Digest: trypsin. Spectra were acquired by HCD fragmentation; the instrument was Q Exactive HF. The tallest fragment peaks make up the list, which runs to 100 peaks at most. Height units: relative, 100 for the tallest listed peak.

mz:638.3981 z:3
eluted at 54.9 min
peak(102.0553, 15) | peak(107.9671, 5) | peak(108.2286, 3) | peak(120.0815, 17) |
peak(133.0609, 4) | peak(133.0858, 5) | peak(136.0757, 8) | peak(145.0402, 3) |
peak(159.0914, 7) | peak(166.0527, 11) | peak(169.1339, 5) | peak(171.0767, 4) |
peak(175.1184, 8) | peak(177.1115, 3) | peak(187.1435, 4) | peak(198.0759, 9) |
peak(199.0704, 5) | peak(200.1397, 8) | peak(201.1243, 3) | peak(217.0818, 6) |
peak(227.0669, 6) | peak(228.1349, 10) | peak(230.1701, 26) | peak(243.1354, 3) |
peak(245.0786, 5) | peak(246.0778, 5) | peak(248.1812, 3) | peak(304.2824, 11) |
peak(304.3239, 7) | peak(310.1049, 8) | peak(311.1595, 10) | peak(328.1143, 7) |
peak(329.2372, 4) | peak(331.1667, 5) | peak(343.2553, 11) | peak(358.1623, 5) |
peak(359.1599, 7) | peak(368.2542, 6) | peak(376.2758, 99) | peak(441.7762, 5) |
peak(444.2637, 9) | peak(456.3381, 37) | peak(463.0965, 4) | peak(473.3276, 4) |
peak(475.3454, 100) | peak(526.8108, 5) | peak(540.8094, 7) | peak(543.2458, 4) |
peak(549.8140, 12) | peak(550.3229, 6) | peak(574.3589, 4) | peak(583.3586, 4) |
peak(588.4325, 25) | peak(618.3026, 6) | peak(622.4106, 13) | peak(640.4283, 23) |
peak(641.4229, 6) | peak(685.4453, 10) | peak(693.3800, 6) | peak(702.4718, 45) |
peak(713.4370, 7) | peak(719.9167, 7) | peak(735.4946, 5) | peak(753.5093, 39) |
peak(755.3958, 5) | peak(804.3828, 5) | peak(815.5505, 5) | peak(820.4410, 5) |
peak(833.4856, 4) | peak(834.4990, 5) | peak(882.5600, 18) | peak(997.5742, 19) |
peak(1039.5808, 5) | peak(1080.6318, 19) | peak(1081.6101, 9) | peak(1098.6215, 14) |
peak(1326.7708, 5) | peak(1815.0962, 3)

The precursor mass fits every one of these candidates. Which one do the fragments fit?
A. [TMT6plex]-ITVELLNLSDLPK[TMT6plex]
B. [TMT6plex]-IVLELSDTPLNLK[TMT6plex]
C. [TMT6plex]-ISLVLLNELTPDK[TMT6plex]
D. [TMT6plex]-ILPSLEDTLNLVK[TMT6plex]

D: [TMT6plex]-ILPSLEDTLNLVK[TMT6plex]. b and y ions matched: 3 for A, 2 for B, 2 for C and 12 for D.

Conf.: 0.99
Ions assigned:
m/z 102.0553: Imm-E
m/z 199.0704: internal DT-H2O
m/z 200.1397: internal LN-CO
m/z 201.1243: internal SL
m/z 217.0818: internal DT
m/z 227.0669: internal ED-H2O
m/z 228.1349: internal LN
m/z 230.1701: whole tag
m/z 243.1354: internal LE
m/z 245.0786: internal ED
m/z 343.2553: b1
m/z 358.1623: internal LED
m/z 376.2758: y1
m/z 456.3381: b2
m/z 475.3454: y2
m/z 588.4325: y3
m/z 622.4106: b4-H2O
m/z 640.4283: b4
m/z 685.4453: y4-NH3
m/z 702.4718: y4
m/z 735.4946: b5-H2O
m/z 753.5093: b5
m/z 815.5505: y5
m/z 882.5600: b6
m/z 997.5742: b7
m/z 1080.6318: b8-H2O
m/z 1098.6215: b8